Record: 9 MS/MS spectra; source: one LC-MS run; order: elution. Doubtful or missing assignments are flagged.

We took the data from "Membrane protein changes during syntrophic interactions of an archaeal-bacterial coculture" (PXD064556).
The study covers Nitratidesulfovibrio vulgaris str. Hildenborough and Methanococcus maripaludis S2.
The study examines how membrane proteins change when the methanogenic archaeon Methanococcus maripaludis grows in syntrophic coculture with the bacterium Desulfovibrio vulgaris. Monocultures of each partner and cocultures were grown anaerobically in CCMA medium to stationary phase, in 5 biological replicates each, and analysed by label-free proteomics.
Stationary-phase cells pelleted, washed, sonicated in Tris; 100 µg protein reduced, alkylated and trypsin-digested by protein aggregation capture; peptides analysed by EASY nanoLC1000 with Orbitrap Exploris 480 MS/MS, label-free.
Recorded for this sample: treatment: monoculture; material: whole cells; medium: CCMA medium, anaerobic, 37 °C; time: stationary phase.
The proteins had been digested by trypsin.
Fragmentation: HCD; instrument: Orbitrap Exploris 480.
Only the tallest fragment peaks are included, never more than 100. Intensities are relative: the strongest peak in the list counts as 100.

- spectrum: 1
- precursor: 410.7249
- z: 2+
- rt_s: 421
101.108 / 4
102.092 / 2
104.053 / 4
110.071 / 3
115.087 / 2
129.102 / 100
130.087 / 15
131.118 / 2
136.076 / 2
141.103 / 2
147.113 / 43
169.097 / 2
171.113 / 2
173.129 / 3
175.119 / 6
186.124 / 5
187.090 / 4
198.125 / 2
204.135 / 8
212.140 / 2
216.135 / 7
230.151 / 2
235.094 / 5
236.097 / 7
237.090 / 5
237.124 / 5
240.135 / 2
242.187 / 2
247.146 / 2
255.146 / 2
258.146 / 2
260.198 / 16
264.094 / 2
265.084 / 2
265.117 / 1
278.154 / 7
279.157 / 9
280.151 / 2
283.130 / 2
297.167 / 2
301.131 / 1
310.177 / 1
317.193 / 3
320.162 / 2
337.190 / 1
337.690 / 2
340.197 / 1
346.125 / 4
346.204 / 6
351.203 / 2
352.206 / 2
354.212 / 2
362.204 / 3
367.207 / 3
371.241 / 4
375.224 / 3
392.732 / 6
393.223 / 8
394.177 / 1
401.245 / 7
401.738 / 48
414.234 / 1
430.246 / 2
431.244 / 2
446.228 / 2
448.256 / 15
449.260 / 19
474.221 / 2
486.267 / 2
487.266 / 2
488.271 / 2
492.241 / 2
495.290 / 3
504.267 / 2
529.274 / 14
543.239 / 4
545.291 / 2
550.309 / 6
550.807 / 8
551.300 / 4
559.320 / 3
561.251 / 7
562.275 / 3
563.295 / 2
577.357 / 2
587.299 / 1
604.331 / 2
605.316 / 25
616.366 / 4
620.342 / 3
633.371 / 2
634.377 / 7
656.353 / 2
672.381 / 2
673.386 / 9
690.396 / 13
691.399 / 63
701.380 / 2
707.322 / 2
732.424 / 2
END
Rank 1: SKTEDLK
Conf.: favoured
Not ruled out: SKTEDIK, outside chance
Marked peaks (top candidate): 101.108: immonium K, 129.102: y1-H2O, 130.087: y1-NH3, 147.113: y1, 198.125: b2-H2O, 216.135: b2, 242.187: y2-H2O, 260.198: y2, 367.207: y6^2, 375.224: y3, 446.228: b4, 504.267: y4, 543.239: b5-H2O, 561.251: b5, 587.299: y5-H2O, 605.316: y5
Further peaks fit a co-eluting peptide: KGGKPFGK (2+), giving 186.124: b2, 204.135: y2, 351.203: y3, 371.241: b4, 448.256: y4, 633.371: y6, 672.381: b7, 690.396: y7

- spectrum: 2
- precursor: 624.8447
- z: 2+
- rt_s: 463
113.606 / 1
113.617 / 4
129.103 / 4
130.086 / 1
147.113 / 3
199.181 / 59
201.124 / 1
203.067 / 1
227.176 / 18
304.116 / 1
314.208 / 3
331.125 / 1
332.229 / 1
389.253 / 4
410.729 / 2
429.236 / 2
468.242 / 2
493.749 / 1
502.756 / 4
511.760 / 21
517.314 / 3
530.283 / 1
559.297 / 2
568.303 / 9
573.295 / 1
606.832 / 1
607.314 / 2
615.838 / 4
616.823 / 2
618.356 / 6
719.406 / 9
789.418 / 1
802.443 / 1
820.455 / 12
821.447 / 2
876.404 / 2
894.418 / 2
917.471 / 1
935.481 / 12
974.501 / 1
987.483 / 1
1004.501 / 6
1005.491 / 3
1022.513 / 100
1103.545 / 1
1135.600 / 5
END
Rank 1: unassigned

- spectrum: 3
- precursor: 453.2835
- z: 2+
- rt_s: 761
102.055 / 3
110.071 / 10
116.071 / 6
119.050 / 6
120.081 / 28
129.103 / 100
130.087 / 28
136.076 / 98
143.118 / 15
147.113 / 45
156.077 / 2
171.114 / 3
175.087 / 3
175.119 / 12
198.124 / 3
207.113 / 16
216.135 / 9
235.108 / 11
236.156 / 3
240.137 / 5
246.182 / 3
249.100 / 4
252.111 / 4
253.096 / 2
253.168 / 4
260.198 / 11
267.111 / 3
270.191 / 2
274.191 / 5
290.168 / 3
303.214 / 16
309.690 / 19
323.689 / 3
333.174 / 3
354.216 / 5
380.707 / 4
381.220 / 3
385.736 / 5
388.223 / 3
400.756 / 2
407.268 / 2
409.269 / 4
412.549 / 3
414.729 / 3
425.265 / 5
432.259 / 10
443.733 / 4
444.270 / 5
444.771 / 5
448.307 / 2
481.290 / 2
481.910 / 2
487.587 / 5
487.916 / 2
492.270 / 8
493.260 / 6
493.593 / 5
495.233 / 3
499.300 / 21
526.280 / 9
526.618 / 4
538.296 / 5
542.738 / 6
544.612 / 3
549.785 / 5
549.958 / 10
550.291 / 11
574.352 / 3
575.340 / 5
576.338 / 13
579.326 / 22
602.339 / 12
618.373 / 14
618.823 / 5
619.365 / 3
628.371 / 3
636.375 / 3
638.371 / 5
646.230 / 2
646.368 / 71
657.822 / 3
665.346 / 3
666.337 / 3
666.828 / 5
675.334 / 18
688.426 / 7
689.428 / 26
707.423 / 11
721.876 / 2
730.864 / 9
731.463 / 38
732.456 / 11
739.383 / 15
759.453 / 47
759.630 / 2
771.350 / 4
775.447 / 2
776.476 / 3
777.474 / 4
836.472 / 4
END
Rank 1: unidentified

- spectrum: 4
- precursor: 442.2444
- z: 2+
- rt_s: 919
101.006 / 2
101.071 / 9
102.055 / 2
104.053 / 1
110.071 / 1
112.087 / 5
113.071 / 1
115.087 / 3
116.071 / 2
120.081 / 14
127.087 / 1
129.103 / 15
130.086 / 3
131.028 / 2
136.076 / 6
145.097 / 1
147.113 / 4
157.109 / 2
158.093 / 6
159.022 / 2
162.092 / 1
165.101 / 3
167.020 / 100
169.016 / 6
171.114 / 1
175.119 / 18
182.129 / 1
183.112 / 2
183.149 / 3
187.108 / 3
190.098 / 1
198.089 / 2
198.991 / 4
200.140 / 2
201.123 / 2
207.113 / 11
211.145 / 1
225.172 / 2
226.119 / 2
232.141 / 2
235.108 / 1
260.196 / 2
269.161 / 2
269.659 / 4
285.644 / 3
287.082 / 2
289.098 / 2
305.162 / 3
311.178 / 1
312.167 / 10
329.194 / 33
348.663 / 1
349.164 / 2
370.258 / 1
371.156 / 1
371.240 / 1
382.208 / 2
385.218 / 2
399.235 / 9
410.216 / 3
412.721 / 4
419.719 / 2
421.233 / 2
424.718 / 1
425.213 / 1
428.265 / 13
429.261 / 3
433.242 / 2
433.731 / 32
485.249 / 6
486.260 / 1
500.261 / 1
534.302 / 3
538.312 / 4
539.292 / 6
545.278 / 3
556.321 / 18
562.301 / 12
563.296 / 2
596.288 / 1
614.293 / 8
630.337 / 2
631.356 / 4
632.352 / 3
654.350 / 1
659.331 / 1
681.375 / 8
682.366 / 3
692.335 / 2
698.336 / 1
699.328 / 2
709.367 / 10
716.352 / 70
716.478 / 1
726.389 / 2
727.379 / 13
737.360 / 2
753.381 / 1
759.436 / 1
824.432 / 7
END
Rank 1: unknown

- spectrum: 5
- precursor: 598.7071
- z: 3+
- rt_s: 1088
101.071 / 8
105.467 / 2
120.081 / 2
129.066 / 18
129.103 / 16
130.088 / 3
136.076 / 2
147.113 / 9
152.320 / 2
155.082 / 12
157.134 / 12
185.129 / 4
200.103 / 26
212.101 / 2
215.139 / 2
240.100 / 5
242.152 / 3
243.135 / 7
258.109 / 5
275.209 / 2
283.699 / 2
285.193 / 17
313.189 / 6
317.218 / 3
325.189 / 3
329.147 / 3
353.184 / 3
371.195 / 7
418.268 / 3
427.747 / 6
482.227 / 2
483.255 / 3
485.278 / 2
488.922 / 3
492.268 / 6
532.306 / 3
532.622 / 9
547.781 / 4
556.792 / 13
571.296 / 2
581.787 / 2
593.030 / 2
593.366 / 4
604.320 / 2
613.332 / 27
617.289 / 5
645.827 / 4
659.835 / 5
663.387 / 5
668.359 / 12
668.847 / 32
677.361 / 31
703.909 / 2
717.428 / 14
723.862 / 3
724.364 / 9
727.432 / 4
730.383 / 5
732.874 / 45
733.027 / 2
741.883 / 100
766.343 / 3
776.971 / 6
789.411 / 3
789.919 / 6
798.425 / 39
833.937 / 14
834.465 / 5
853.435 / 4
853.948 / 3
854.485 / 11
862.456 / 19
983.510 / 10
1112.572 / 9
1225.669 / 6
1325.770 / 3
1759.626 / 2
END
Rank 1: KIVKPLEYGLQHLKK
Conf.: uncertain
Not ruled out: KLVKPLEYGLQHLKK, uncertain
Marked peaks (top candidate): 101.071: immonium Q, 129.103: y1-H2O, 130.088: y1-NH3, 136.076: immonium Y, 147.113: y1, 275.209: y2, 485.278: y8-NH3^2, 593.030: parent-NH3^3, 593.366: parent-NH3^3 isotope, 663.387: y11^2, 703.909: b12^2, 727.432: y12^2, 776.971: y13^2, 1325.770: y11
Further peaks fit a co-eluting peptide: AGAIEQLEEHGKNTGIK (3+), giving 129.066: b2, 200.103: b3, 313.189: b4, 317.218: y3, 418.268: y4, 717.428: y7, 854.485: y8, 1112.572: y10

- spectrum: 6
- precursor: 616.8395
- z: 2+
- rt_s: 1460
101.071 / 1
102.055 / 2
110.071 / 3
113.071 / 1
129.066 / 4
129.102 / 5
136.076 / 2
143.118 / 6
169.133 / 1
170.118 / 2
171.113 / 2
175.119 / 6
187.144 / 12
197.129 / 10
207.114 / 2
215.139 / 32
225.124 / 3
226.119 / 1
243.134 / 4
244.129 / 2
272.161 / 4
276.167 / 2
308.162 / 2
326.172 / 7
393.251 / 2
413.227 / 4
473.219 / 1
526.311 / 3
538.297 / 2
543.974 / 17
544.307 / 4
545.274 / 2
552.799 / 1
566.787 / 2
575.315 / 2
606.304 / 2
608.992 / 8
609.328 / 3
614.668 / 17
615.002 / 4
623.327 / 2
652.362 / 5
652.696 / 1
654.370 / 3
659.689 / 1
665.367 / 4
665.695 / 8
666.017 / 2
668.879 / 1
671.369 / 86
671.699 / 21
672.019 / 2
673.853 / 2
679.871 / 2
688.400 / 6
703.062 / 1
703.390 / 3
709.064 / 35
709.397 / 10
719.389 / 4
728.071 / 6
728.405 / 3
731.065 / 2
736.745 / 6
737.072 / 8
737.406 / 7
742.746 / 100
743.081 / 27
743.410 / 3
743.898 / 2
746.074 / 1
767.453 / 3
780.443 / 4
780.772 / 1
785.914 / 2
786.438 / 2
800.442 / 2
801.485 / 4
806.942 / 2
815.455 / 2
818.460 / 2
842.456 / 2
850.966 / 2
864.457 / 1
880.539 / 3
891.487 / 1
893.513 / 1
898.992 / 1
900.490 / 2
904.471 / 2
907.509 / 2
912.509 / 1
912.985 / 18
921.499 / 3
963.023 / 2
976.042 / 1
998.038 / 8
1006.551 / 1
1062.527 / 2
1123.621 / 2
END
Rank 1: unknown

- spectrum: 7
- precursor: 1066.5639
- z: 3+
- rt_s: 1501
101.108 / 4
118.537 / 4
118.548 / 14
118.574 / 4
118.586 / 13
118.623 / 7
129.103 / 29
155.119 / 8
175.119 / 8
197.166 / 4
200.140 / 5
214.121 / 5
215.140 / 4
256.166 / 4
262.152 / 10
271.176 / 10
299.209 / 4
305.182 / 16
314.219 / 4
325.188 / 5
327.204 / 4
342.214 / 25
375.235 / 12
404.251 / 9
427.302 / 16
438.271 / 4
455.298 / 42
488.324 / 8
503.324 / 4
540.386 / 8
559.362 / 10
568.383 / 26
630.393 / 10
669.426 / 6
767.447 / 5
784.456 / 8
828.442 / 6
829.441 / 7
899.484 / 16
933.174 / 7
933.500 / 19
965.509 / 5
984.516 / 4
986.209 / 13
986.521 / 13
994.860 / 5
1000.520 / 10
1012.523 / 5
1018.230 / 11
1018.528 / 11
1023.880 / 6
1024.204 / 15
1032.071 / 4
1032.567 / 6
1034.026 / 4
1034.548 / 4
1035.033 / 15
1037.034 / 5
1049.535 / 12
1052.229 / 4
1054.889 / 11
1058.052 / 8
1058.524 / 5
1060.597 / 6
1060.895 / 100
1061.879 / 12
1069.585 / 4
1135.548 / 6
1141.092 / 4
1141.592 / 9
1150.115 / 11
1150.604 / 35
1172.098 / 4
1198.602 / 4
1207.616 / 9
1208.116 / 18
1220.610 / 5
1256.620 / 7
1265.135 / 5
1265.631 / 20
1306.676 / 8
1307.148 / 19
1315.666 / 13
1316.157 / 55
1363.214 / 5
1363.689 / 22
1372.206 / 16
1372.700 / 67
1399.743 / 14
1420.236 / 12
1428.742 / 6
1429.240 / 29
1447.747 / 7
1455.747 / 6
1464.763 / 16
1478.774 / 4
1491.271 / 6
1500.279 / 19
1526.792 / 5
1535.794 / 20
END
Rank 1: no reliable match

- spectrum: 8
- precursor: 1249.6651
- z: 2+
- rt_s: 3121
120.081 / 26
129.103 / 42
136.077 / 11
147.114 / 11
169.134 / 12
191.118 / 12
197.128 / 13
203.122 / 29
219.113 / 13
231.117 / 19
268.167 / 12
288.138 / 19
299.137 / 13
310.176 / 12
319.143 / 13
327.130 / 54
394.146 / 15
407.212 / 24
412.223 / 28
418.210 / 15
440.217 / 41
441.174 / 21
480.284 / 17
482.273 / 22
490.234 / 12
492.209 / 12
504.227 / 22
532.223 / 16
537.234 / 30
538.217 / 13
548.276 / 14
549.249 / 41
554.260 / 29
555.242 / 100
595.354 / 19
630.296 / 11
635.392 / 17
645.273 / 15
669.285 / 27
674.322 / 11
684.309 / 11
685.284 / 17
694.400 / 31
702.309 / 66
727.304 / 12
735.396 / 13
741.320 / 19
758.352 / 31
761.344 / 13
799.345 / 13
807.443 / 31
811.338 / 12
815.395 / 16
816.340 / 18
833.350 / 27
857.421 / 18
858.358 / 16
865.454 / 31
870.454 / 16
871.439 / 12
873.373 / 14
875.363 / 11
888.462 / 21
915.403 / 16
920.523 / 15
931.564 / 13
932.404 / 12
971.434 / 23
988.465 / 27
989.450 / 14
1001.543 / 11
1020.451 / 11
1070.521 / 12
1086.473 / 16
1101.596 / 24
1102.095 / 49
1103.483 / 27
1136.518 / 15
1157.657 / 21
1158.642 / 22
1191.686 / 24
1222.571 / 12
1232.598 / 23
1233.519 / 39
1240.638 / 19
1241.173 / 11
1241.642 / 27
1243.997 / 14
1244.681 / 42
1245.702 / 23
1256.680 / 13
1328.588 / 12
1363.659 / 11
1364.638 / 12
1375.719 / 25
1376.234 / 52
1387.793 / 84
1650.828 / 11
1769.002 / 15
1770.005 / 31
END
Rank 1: unassigned

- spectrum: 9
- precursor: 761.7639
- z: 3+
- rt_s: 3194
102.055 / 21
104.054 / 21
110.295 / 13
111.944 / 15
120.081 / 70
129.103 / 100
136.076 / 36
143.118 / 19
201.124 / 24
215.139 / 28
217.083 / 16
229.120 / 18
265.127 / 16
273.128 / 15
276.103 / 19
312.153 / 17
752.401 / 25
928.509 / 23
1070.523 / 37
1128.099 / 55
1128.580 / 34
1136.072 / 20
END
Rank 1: unidentified